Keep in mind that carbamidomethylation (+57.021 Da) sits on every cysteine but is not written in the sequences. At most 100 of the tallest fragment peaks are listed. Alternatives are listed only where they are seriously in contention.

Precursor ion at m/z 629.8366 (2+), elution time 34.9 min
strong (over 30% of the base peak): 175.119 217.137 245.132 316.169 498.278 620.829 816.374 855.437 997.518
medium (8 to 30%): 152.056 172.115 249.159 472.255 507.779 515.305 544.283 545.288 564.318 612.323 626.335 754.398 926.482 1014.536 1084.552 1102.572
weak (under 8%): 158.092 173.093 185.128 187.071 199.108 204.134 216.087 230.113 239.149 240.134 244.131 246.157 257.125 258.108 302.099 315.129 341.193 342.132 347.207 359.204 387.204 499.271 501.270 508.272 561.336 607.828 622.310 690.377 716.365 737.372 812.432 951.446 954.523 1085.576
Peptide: MLAATQQPSRR
Conf.: 99%
Mods: none; Precursor error: -2.0 ppm; Protein: Valine--tRNA ligase (valS, Q5LP30); Residues: 96-106; Taxon: Ruegeria pomeroyi; Residues the ladder does not order: T5-Q7, P8-R10
Interpreted peaks:
m/z 158.092: y1-NH3
m/z 173.093: internal-AT
m/z 175.119: y1
m/z 185.128: internal-LA
m/z 217.137: a2
m/z 230.113: internal-TQ
m/z 244.131: internal-AAT
m/z 245.132: b2
m/z 257.125: internal-QQ
m/z 316.169: b3
m/z 341.193: internal-PSR
m/z 387.204: b4
m/z 472.255: y8^2
m/z 498.278: y4-NH3
m/z 499.271: y9-NH3^2
m/z 507.779: y9^2
m/z 515.305: y4
m/z 564.318: y10^2
m/z 620.829: parent-H2O^2
m/z 626.335: y5-NH3
m/z 754.398: y6-NH3
m/z 855.437: y7-NH3
m/z 926.482: y8-NH3
m/z 997.518: y9-NH3
m/z 1014.536: y9
m/z 1084.552: b10

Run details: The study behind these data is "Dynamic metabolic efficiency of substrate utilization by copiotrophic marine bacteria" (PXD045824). The study covers Alteromonas macleodii and Ruegeria pomeroyi DSS-3. Recorded for this sample: strain: DSS-3; material: cells; medium: glucose + acetate. The protein sample was treated with trypsin for digestion. Instrument = Orbitrap Fusion.